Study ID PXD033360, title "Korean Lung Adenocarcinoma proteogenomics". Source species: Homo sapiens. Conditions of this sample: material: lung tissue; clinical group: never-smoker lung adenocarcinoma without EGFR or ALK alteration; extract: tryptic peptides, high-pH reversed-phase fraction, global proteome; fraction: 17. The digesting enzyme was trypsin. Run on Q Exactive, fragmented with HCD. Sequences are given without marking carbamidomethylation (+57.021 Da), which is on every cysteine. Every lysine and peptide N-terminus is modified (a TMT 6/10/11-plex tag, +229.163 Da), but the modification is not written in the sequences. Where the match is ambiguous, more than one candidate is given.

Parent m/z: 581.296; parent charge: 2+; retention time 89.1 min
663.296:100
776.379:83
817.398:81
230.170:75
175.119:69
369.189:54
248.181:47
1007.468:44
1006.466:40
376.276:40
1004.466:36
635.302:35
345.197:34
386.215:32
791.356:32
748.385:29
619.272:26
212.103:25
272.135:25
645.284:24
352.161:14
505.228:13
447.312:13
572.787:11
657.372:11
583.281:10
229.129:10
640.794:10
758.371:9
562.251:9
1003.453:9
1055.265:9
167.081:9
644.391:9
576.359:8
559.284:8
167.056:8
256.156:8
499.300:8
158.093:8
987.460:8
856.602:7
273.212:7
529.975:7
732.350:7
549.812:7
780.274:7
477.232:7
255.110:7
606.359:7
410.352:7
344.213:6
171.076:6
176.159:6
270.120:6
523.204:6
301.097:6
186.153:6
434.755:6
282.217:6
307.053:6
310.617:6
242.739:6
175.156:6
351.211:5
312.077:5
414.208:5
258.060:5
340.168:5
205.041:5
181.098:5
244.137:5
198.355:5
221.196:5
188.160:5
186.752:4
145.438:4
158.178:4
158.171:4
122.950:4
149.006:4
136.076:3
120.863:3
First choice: DCGTLPNR
Posterior probability: 99%
Could also be: none close
Modifications: only the fixed ones
Elemental formula: C44[13C]4H81N14[15N]O16S
Intensity explained: 54%
Bond coverage: 6 of 7
Taxon: Homo sapiens
Stretches of unproven order: P6-N7
Peaks accounted for: 663.30 (b4), 776.38 (b5), 817.40 (y7), 230.17 (whole tag), 175.12 (y1), 369.19 (y3-NH3), 635.30 (a4), 345.20 (b1), 386.22 (y3), 748.39 (a5), 212.10 (int PN), 272.14 (y2-NH3), 645.28 (b4-H2O), 505.23 (b2), 572.79 (parent-NH3++), 657.37 (y6), 758.37 (b5-H2O), 562.25 (b3), 499.30 (y4), 158.09 (y1-NH3), 477.23 (a2)